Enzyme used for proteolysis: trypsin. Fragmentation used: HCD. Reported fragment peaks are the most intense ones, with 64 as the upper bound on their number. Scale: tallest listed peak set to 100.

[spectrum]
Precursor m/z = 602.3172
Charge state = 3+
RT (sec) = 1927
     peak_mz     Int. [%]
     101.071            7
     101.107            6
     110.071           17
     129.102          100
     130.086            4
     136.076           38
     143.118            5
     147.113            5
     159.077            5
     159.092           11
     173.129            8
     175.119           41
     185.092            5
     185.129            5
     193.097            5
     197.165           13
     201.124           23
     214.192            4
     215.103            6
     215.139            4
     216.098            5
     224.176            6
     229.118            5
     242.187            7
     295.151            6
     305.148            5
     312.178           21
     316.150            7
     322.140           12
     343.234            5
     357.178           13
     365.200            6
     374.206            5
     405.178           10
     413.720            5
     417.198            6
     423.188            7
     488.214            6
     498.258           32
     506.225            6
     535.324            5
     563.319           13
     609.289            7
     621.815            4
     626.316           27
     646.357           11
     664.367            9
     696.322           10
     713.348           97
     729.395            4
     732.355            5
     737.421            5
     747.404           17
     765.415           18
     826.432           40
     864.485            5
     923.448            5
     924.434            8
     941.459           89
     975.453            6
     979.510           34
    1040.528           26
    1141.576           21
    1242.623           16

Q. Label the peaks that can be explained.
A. y1 +R (175.12); y2 +H (312.18); y3 +W (498.26); y4 +Q (626.32); y5 +S (713.35); y5(2+) (357.18); y6 +I (826.43); y6(2+) (413.72); y7 +D (941.46); y8 +V (1040.53); y9 +T (1141.58); y10 +T (1242.62); y10(2+) (621.82); b2 +KI (242.19); b3 +T (343.23); b5 +GY (563.32); b6 +T (664.37); b7 +T (765.42); b8 +V (864.49); b9 +D (979.51); y2-NH3 (295.15); y4-NH3 (609.29); y4-NH3(2+) (305.15); y5-NH3 (696.32); y7-H2O (923.45); y7-NH3 (924.43); b2-H2O (224.18); b6-H2O (646.36); b7-H2O (747.40); b7-H2O(2+) (374.21); a1 (101.11); a2 (214.19); a5 (535.32); a7 (737.42); internal TG (159.08); internal TV-CO (173.13); internal TV (201.12); internal VD (215.10); internal IT (215.14); internal SQ (216.10); internal DI (229.12); internal TVD (316.15); internal TGY (322.14); internal TTVD (417.20); internal TGYT (423.19); immonium Q (101.07); immonium H (110.07); immonium Y (136.08); immonium W (159.09)

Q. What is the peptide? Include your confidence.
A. KITGYTTVDISQWHR
Chance of being right: 0.99

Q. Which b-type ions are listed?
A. b2, b3, b5, b6, b7, b8 and b9.

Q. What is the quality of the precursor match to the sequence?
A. We calculate m/z 602.3162, so the error is +1.7 ppm.

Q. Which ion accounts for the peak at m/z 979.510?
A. The ion b9 gives the peak at m/z 979.510; it corresponds to the first 9 residues (KITGYTTVD), charge 1+.